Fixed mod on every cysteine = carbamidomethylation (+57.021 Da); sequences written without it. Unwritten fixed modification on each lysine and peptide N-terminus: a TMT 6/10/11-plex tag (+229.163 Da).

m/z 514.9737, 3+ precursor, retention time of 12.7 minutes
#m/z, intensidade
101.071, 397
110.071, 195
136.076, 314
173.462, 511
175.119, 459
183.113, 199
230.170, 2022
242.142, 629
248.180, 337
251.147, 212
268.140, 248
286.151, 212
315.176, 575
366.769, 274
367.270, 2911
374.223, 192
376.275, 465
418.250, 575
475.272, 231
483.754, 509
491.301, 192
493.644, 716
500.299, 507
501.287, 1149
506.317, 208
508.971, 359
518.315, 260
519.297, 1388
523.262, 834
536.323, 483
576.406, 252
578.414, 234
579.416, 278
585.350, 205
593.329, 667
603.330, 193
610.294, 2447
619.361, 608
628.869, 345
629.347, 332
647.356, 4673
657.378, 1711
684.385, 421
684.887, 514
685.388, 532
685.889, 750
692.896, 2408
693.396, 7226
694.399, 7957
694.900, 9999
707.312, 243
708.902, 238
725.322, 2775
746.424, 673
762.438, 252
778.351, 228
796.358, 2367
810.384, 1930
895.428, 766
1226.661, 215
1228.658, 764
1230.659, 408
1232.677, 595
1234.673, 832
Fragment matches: 376.275 y1 +K, 367.270 y2++ +K, 506.317 y4++ +YD, 585.350 y6++ +GT, 628.869 y7++ +S, 374.223 b2 +GS, 810.384 b6, 508.971 p-H2O+++, 136.076 immonium Y, 230.170 whole tag
Best hit: GSGTYDKK (90%)
Modified residues: only the fixed ones
Calculated monoisotopic mass: 1541.9022 Da
Precursor mass error: -1.9 ppm
Bonds covered: 5 of 7
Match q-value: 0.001
From protein: Tubulin polymerization-promoting protein family member 2 (TPPP2, P59282)
Position in protein: 161-168
Taxon: Homo sapiens
Measured neutral mass: 1541.899 Da
Probable second peptide in the scan: STTQVADSGYQR, charge 3, m/z 514.60; its peaks: 175.119 y1, 418.250 b2, 519.297 b3, 523.262 y4, 610.294 y5, 647.356 b4, 725.322 y6, 746.424 b5, 796.358 y7, 895.428 y8

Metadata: The sample was obtained from Homo sapiens. The proteins had been digested by trypsin. Instrument: Orbitrap Fusion (fragmentation by HCD).